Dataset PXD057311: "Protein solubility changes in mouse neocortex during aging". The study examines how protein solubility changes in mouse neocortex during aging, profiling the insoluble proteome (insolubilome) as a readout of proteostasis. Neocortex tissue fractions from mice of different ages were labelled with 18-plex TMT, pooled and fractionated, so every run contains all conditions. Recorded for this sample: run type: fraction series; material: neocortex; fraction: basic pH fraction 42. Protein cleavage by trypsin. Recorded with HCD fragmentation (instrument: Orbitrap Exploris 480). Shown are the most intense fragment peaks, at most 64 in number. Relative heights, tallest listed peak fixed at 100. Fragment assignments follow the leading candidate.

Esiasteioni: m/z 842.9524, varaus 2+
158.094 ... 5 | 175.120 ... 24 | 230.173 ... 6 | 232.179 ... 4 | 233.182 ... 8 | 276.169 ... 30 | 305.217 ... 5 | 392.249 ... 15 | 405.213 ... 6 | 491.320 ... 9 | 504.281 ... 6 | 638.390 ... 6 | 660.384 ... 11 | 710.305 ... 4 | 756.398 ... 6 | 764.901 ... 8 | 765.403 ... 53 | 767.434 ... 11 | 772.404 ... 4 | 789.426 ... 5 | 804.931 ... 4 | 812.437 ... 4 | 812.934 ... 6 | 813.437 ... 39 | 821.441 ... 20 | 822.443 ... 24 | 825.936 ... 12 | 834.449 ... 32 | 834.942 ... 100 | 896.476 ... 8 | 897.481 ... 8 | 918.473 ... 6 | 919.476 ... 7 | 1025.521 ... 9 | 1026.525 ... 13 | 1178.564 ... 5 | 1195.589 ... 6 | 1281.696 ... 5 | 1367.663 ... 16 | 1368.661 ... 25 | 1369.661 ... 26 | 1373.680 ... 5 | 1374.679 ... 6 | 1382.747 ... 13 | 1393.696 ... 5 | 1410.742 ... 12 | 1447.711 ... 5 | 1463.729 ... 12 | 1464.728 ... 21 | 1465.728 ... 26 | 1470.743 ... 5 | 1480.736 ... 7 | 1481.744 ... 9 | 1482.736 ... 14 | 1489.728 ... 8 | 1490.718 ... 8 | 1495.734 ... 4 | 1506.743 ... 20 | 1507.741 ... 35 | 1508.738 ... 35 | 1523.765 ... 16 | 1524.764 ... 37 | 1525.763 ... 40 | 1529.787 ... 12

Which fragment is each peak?
m/z 158.094: y1-NH3
m/z 175.120: y1
m/z 276.169: y2
m/z 305.217: intact tag
m/z 392.249: b1
m/z 405.213: y3
m/z 491.320: b2
m/z 638.390: b3
m/z 660.384: y5
m/z 767.434: b4
m/z 772.404: y6-NH3
m/z 789.426: y6
m/z 896.476: b5
m/z 897.481: b5 iso1
m/z 918.473: y7
m/z 1025.521: b6

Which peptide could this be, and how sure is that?
1. (tmtpro)-SVFEEEVRETR (almost certain, 99%)

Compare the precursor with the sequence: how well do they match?
The error is +8.9 ppm, given a calculated m/z of 842.9449.

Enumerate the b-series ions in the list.
b1, b2, b3, b4, b5 and b6.

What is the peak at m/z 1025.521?
m/z 1025.521 is assigned as b6, that is, the first 6 residues (SVFEEE), charge 1+.

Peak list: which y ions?
y1, y2, y3, y5, y6 and y7.